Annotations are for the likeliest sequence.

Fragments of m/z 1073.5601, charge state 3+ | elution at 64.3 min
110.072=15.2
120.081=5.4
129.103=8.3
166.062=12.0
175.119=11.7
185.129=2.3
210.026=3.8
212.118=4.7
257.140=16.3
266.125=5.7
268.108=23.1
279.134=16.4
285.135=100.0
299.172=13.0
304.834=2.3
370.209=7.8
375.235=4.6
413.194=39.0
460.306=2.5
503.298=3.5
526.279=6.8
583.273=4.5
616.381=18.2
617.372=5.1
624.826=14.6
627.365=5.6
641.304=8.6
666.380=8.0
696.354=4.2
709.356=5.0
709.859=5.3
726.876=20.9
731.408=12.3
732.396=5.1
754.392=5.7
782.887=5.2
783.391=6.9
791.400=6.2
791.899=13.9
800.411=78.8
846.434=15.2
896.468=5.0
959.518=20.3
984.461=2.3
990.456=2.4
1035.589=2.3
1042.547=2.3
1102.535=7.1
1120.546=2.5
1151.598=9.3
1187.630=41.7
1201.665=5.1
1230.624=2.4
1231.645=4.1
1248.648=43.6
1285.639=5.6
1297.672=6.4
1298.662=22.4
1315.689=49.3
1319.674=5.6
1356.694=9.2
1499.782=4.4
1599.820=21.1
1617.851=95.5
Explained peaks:
- 800.411: y13++
- 1315.689: y11
- 1187.630: y10
- 413.194: int FHQ
- 1298.662: y11-NH3
- 1599.820: y13
- 726.876: y12++
- 959.518: y8
- 616.381: y5
- 110.072: imm(H)
- 846.434: y7
- 791.899: y13-NH3++
- 299.172: int AVQ
- 731.408: y6
- 175.119: y1
- 370.209: int QQL
- 526.279: int FHQL
- 1297.672: y11-H2O
- 791.400: y13-H2O++
- 120.081: imm(F)
- 375.235: y3
- 503.298: y4
ID: [Acetyl]-QAAVQQLQAEGLSPRFHQLDIDDLQSIR 90%
PTMs: acetylation on the N-terminus
Elemental formula: C139H224N42O46
Mass error: +3.3 ppm
Matched intensity: 47%
Cleavages seen: 11 of 27
Observed mass: 3217.658 Da
Order not fixed by the main ion series: Q1-R15, L19-D20, S26-I27

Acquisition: organism=Homo sapiens. Fragmentation by HCD.